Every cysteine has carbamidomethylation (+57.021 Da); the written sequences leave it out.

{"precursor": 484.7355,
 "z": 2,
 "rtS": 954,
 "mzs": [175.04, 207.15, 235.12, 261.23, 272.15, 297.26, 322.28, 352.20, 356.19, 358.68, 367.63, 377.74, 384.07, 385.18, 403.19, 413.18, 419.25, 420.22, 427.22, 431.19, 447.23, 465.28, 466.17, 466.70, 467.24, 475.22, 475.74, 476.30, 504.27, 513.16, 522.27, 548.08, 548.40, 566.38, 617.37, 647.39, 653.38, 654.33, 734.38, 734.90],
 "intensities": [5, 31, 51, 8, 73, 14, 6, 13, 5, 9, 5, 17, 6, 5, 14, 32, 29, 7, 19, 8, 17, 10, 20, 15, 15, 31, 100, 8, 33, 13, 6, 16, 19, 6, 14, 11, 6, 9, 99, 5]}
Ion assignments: a2 = 207.15, b2 = 235.12, b3 = 322.28, y7^2+ = 367.63, b4-H2O or y8^2+ = 403.19, y4 = 447.23, precursor-H2O^2+ = 475.74, b5-H2O = 504.27, b5 = 522.27, y5 = 548.40, y6 = 647.39, y7 = 734.38
Sequence: YASVTGNEK (prob. 0.99)
Mods: none | Monoisotopic mass: 967.4611 Da | Backbone bonds with an ion: 4 of 8 | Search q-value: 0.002 | Source protein: Ycf49-like protein (AB1Y20_005894, A0AB34J3F6) | Residues: 250-258 | Organism: Prymnesium parvum | Residues whose order the peaks leave open: Y1-A2, G6-K9

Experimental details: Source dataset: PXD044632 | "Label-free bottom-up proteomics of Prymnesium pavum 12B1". Sample: Prymnesium parvum. Sample conditions: strain: 12B1; material: lyophilized cell pellet; extract: tryptic peptides (urea/SDS lysate). Proteins were proteolysed with trypsin. Which instrument and fragmentation? Orbitrap Fusion and CID. The fragment scans are low resolution (about ±0.5 m/z).